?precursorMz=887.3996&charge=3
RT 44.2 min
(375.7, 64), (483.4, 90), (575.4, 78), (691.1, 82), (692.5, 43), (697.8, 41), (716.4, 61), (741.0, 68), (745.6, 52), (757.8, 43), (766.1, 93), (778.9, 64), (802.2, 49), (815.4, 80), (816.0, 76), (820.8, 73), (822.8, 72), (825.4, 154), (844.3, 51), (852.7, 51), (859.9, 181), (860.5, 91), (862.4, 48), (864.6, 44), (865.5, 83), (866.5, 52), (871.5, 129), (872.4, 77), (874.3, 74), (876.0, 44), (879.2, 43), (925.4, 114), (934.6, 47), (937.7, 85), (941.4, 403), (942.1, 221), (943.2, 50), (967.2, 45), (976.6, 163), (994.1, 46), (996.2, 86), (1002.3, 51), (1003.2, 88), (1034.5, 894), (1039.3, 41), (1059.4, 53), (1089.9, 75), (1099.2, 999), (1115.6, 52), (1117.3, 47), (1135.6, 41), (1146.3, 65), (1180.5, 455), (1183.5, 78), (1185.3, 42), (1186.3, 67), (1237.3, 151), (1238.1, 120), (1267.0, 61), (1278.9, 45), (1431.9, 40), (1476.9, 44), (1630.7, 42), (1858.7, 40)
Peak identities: 865.5 (y_8); 859.9 (y_15++); 941.4 (y_16++); 1034.5 (y_18++); 1099.2 (y_19++); 1180.5 (y_20++); 1237.3 (y_21++); 575.4 (b_5-H2O); 691.1 (b_6-NH3); 1039.3 (b_9-H2O); 766.1 (b_13-H2O++); 1630.7 (b_14-H2O); 816.0 (b_14-H2O++); 925.4 (b_8-NH3 or b_16-H2O++); 866.5 (y_8 iso1)
Possible peptides: {"GENYEDAYDITYDVFAANPHMPK": "90%"}
PTMs: none | Elemental formula: C119H166N28O40S | Error: +8.7 ppm | Bonds covered: 7 of 22 | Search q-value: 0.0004 | From protein: Glycosidase (C8U37_104101, A0A2T5INQ6) | Protein's organism: Trichococcus patagoniensis

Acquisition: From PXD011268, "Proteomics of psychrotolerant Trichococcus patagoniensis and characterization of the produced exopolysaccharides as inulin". The sample material stems from Trichococcus patagoniensis. Recorded for this sample: strain: DSM 18806T; material: cells; treatment: growth at 0 °C; extract: French press lysate, in-gel tryptic digest; fraction: gel slice b. Proteins were proteolysed with trypsin. Measured on LTQ Orbitrap (CID). Fragment m/z values are accurate only to about 0.5.